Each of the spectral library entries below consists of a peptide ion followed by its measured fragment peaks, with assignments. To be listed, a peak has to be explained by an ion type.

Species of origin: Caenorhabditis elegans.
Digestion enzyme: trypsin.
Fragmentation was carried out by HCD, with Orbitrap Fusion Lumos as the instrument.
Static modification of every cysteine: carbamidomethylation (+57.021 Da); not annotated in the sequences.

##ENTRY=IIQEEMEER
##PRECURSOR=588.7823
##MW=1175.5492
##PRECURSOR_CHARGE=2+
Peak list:
175.119 21 = y1
199.182 56 = a2
227.175 16 = b2
304.164 12 = y2
433.206 9 = y3
466.696 27 = y7-18^2+
564.249 20 = y4
693.291 24 = y5
822.336 44 = y6
932.391 21 = y7-18
933.375 36 = y7-17
950.394 100 = y7
1063.483 12 = y8
Conf.: firm

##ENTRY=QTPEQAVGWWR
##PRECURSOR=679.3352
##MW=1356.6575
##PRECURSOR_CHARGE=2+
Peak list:
159.092 6 = Imm-W
175.119 10 = y1
199.109 6 = internal TP
202.120 8 = a2
212.104 22 = b2-18
227.103 11 = internal PE
228.134 9 = internal AVG
230.115 9 = b2
355.162 15 = internal PEQ
547.287 7 = y3
564.788 28 = y9^2+
604.304 34 = y4
615.316 7 = y10^2+
670.335 31 = p-18^2+
703.370 21 = y5
885.441 9 = y7-17
902.464 61 = y7
1031.508 15 = y8
1111.541 9 = y9-17
1128.562 100 = y9
Conf.: firm

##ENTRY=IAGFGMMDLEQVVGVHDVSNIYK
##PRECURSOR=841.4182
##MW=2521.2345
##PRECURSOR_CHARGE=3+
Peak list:
120.081 29 = Imm-F
136.076 23 = Imm-Y
147.113 17 = y1
157.134 19 = a2
185.129 42 = b2
242.151 28 = b3
310.176 29 = y2
358.163 17 = internal DLE
624.346 24 = y5
723.401 35 = y6
838.418 28 = y7
850.465 21 = y15^2+
973.494 31 = y17^2+
975.496 56 = y8
1074.573 26 = y9
1131.585 100 = y10
1230.653 58 = y11
1329.708 30 = y12
1586.834 23 = y14
Conf.: firm

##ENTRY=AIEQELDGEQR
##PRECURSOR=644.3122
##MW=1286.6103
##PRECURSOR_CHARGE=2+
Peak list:
157.133 77 = a2
175.119 6 = y1
185.129 48 = b2
215.139 3 = internal IE-28
240.098 41 = internal EQ-18
243.136 4 = internal IE
258.108 20 = internal EQ
286.150 4 = y2-17
303.178 34 = y2
314.171 13 = b3
369.142 26 = internal EQE-18
371.195 3 = internal IEQ
387.152 8 = internal EQE
425.201 5 = b4-17
432.222 4 = y3
442.234 6 = b4
472.220 4 = y4-17
478.727 14 = y8-18^2+
489.244 94 = y4
500.241 3 = internal IEQE
543.746 4 = y9-17^2+
571.274 8 = b5
586.263 5 = y5-18
604.271 88 = y5
717.356 93 = y6
828.391 10 = y7-18
846.399 100 = y7
956.443 10 = y8-18
957.433 27 = y8-17
974.458 58 = y8
1085.491 25 = y9-18
1103.501 96 = y9
Conf.: firm

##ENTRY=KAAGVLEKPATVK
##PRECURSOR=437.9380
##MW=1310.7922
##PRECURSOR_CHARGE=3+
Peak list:
129.102 100 = y1-18
130.086 24 = y1-17
147.113 35 = y1
183.113 11 = b2-17
200.104 10 = internal AAG
200.139 9 = b2
228.135 12 = internal AGV
246.183 15 = y2
252.135 11 = internal PAT-18
270.147 17 = internal PAT
271.178 19 = b3
311.170 15 = b4-17
341.220 18 = internal AGVL
347.232 13 = y3
369.217 14 = internal PATV
399.272 12 = a5
410.241 33 = b5-17
418.264 12 = y4
427.271 28 = b5
432.260 17 = p-17^3+
443.275 21 = y8^2+
497.309 18 = y5-18
515.322 100 = y5
521.325 14 = y10^2+
540.353 18 = b6
556.840 21 = y11^2+
592.356 22 = y12^2+
643.419 28 = y6
669.401 19 = b7
772.457 52 = y7
797.474 10 = b8
885.544 35 = y8
Conf.: firm